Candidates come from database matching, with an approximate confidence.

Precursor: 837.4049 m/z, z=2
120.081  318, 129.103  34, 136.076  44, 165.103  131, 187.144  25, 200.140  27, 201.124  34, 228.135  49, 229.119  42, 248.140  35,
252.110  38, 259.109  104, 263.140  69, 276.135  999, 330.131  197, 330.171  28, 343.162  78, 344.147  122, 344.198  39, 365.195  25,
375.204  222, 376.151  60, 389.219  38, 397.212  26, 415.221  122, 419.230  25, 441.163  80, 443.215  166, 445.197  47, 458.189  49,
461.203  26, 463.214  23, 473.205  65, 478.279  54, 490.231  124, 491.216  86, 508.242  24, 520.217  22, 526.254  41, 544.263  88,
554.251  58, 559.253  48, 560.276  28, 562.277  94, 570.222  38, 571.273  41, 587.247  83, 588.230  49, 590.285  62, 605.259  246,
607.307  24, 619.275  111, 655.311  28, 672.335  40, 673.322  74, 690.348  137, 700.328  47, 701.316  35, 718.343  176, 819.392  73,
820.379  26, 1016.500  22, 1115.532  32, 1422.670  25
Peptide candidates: no reliable match

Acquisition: The sample was taken from Nematostella vectensis. Conditions of this sample: material: whole polyps (3 females pooled); strain: North Carolina population; treatment: control (20 °C, normal conditions). The enzyme used for digestion was trypsin. How were the spectra acquired? On Q Exactive, using HCD.